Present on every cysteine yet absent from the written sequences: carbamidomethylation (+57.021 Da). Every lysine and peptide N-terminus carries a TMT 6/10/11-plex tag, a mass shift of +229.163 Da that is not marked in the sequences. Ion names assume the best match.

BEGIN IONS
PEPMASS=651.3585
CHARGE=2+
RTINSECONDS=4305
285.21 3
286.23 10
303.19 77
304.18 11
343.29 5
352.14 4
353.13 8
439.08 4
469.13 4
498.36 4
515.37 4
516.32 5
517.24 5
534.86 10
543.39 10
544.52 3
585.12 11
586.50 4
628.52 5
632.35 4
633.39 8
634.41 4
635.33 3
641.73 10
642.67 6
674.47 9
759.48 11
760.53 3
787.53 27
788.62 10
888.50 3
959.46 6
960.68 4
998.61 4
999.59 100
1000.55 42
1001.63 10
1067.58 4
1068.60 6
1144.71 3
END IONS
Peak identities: 303.19: y2 +QR, 628.52: y5 +LPD, 759.48: y6 +M, 888.50: y7 +E, 959.46: y8 +A, 343.29: b1 +L, 543.39: b3 +AE, 674.47: b4 +M, 787.53: b5 +L, 999.59: b7 +PD, 285.21: y2-H2O, 286.23: y2-NH3, 498.36: y4-NH3, 544.52: b3 13C, 760.53: y6 13C, 788.62: b5 13C, 1000.55: b7 13C
Proposed sequence: LAEMLPDQR (near certain)
Modified residues: only the fixed ones | Calculated monoisotopic mass: 1300.7012 Da | Precursor error: +0.9 ppm | Matched intensity: 71% | Bond coverage: 6 of 8 | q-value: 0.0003 | Order not fixed by the main ion series: P6-D7, Q8-R9

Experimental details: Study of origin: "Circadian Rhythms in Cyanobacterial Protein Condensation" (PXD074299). The sample is from Synechococcus elongatus PCC 7942 = FACHB-805. Pellet and supernatant proteins chloroform-methanol extracted, trypsin digested, TMT labelled and fractionated; nano C18 Reprosil column, 180 min ACN gradient, Orbitrap Fusion Lumos DDA top20 HCD. Conditions of this sample: strain: PCC 7942; time: dawn; extract: insoluble pellet fraction. Enzyme: trypsin. MS2 spectra: CID, acquired on Orbitrap Fusion Lumos. Fragment masses are of low resolution, good to about 0.5 m/z.